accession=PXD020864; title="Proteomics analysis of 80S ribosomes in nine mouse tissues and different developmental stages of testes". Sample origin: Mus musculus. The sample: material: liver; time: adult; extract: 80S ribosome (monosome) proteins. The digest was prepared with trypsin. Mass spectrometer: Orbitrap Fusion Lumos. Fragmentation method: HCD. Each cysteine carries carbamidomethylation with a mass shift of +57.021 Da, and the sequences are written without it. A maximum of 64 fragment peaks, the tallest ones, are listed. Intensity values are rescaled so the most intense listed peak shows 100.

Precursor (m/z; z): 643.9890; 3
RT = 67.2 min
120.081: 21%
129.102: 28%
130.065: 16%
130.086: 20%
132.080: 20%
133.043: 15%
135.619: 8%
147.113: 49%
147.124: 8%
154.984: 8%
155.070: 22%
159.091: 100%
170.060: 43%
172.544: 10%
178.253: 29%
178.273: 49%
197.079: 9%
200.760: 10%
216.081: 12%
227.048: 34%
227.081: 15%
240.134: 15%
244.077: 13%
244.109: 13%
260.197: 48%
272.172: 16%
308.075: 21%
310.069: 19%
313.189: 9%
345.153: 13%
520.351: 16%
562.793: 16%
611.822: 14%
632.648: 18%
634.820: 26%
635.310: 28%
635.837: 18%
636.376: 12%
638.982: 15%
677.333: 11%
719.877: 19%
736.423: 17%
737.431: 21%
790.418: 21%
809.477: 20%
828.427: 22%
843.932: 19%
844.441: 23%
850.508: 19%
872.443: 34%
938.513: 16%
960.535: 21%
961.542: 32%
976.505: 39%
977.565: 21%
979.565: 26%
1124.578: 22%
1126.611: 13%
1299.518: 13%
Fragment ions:
* 120.081 = Imm-F
* 129.102 = y1-H2O
* 130.086 = y1-NH3
* 147.113 = y1
* 159.091 = Imm-W
* 244.109 = b2
* 260.197 = y2
* 345.153 = b3
* 562.793 = y9²⁺
* 719.877 = y12²⁺
* 809.477 = y7
* 843.932 = y14²⁺
* 844.441 = y14²⁺ iso1
* 872.443 = y15²⁺
* 938.513 = y8
* 1124.578 = y9
Possible identities:
* WGTFSNLWEHNQAVIK | very strong, 99%
Mods: none
Chemical formula: C90H128N24O24
Precursor error: -4.2 ppm
Explained intensity: 36%
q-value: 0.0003
From protein: Endothelin-converting enzyme 1 (Ece1, Q4PZA2)
Position in protein: 145-160
Neutral mass: 1928.945 Da
Residues whose order the peaks leave open: S5-L7, H10-V14